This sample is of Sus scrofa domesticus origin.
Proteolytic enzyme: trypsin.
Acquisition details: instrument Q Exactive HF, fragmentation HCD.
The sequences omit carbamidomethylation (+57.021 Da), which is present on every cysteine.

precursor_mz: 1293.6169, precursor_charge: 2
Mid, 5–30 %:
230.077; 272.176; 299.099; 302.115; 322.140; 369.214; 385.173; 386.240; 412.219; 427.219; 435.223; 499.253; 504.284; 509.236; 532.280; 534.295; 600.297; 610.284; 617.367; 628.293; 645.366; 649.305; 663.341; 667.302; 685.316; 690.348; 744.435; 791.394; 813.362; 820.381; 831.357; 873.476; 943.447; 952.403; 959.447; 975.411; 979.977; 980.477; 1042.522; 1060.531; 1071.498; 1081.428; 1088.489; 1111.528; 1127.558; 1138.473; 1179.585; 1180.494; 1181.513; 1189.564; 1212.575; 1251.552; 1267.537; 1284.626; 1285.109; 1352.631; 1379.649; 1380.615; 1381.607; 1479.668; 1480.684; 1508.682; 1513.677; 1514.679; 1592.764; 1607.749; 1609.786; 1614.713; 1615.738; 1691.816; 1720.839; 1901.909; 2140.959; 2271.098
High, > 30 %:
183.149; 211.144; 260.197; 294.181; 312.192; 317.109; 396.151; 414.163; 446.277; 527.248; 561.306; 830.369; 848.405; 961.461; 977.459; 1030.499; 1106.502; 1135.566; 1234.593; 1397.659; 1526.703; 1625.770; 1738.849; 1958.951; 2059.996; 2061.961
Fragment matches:
260.197	y2
446.277	y3
561.306	y4
690.348	y5
791.394	y6
848.405	y7
977.459	y8
1106.502	y9
1234.593	y10
1397.659	y11
1526.703	y12
1625.770	y13
1901.909	y15
1958.951	y16
979.977	y16++
2059.996	y17
1030.499	y17++
1135.566	y19++
230.077	b3
317.109	b4
414.163	b5
527.248	b6
628.293	b7
685.316	b8
961.461	b10
1060.531	b11
1189.564	b12
1352.631	b13
1609.786	b15
2140.959	b20
959.447	y8-H2O
1088.489	y9-H2O
1379.649	y11-H2O
1380.615	y11-NH3
1508.682	y12-H2O
1607.749	y13-H2O
299.099	b4-H2O
396.151	b5-H2O
509.236	b6-H2O
610.284	b7-H2O
667.302	b8-H2O
830.369	b9-H2O
943.447	b10-H2O
1042.522	b11-H2O
1592.764	b15-NH3
499.253	a6
600.297	a7
1284.626	precursor-H2O++
1285.109	precursor-NH3++
183.149	internal-PI-CO
211.144	internal-PI
294.181	internal-PIT-H2O
302.115	internal-DW
312.192	internal-PIT
322.140	internal-TGY
369.214	internal-PITG
435.223	internal-ITGY
532.280	internal-PITGY
645.366	internal-PITGYL
980.477	y16++ isotope
1381.607	y11-NH3 isotope
Interpretation: DGGSPITGYLVEYKEEGTEDWIK 0.99
Theoretical neutral mass: 2585.2173 Da
Precursor error: +0.7 ppm
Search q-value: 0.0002